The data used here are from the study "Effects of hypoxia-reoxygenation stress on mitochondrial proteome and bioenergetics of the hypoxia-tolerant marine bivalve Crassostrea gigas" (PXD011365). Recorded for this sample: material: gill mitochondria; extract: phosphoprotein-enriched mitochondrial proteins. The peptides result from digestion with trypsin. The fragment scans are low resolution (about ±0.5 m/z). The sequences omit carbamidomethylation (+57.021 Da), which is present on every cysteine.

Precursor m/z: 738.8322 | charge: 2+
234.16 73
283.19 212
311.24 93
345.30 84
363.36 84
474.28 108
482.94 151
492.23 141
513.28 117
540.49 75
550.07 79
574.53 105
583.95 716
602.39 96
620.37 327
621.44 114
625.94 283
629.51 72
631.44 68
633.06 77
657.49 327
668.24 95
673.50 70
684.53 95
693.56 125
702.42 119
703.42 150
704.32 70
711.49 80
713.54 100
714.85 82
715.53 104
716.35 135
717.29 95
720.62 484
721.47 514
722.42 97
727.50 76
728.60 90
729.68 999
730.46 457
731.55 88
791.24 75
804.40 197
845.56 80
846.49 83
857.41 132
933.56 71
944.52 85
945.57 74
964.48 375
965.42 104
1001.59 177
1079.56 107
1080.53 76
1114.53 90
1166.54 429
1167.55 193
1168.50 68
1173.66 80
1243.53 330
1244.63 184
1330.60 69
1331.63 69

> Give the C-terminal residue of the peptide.
Lysine (K)

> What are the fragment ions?
234.16: y(2); 283.19: a(2); 311.24: b(2); 482.94: y(8) 2+; 492.23: y(4); 513.28: b(4); 540.49: y(9) 2+; 583.95: y(10) 2+; 602.39: y(5)-H2O; 620.37: y(5); 621.44: y(5) 13C; 657.49: y(11) 2+; 716.35: y(6)-NH3; 729.68: parent-H2O 2+; 804.40: y(7); 857.41: b(7); 964.48: y(8); 965.42: y(8) 13C; 1079.56: y(9); 1080.53: y(9) 13C; 1114.53: b(9); 1166.54: y(10); 1167.55: y(10) 13C; 1243.53: b(10); 1244.63: b(10) 13C; 1330.60: b(11); 1331.63: b(11) 13C

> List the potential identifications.
YFSDCAIKEESK (prob. 0.90)

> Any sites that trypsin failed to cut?
1 in total, after K8.